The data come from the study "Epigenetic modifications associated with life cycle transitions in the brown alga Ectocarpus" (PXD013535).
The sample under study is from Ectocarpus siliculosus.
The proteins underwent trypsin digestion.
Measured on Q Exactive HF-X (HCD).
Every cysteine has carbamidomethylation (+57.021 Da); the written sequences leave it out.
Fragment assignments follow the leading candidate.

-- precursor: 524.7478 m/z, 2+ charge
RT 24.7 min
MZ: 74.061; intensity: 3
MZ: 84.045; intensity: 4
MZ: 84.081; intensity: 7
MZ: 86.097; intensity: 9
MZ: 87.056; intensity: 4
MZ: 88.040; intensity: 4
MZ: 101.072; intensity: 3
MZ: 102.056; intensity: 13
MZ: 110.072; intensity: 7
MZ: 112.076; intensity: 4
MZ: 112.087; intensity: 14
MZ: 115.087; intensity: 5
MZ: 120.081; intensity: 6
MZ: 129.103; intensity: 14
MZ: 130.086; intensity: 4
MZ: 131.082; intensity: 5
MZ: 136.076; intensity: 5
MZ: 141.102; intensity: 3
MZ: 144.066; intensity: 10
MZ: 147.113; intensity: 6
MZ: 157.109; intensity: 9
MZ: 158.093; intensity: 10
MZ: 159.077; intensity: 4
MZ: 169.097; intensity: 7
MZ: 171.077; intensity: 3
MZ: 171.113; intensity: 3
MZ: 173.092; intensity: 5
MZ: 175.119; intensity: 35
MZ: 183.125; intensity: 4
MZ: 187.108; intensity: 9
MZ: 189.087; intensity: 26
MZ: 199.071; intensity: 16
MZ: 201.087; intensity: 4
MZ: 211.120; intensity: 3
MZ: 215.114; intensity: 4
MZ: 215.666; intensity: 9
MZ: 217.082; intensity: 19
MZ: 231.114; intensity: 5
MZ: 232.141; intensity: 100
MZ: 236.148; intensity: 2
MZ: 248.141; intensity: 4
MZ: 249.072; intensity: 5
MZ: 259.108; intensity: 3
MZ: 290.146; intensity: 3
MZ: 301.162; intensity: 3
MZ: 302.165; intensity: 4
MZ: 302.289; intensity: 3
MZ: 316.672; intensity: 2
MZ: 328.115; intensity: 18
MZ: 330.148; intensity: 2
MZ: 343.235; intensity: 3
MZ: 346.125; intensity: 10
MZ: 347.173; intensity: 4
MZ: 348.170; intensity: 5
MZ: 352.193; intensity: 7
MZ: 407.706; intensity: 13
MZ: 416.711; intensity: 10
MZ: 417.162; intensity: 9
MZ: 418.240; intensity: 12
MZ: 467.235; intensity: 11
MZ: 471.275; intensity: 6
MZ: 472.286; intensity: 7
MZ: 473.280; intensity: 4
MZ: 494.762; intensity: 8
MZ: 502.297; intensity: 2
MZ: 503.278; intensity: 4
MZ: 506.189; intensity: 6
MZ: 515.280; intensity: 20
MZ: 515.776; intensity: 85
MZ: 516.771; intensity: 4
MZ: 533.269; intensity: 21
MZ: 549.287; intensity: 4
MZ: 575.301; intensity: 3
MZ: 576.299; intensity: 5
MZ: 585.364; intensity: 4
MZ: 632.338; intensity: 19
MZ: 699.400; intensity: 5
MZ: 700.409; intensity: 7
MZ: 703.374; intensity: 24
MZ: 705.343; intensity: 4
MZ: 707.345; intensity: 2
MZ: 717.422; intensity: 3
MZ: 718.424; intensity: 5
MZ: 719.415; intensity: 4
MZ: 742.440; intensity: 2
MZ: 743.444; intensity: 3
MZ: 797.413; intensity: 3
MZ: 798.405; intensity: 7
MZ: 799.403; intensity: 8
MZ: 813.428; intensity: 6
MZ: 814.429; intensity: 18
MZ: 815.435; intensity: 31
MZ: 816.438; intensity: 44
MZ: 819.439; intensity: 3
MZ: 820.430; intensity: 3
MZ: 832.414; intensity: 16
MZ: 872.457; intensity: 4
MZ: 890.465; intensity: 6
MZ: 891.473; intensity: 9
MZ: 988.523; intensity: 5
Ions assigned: 175.119 -> y1; 189.087 -> a2; 703.374 -> y6; 533.269 -> y4; 217.082 -> b2; 632.338 -> y5; 328.115 -> b3-H2O; 199.071 -> b2-H2O; 832.414 -> y7; 112.087 -> imm R-NH3; 102.056 -> imm E; 407.706 -> y7-H2O^2; 418.240 -> y3; 467.235 -> y8^2; 346.125 -> b3; 416.711 -> y7^2; 158.093 -> y1-NH3; 157.109 -> y1-H2O; 417.162 -> b4; 352.193 -> y6^2; 84.081 -> imm K-NH3; 88.040 -> a1; 84.045 -> imm E-H2O; 74.061 -> imm T; 290.146 -> y2; 316.672 -> y5^2
Leading candidate: DTEAVDKDR [99%]
Error: -2.1 ppm; Share of listed intensity explained: 35%; Bonds covered: 8 of 8; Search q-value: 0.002; From protein: Nodulation protein E (KAS, D8LRQ2); Species: Ectocarpus siliculosus; Measured neutral mass: 1047.481 Da; Termini: one end was not made by the enzyme; Residues whose order the peaks leave open: none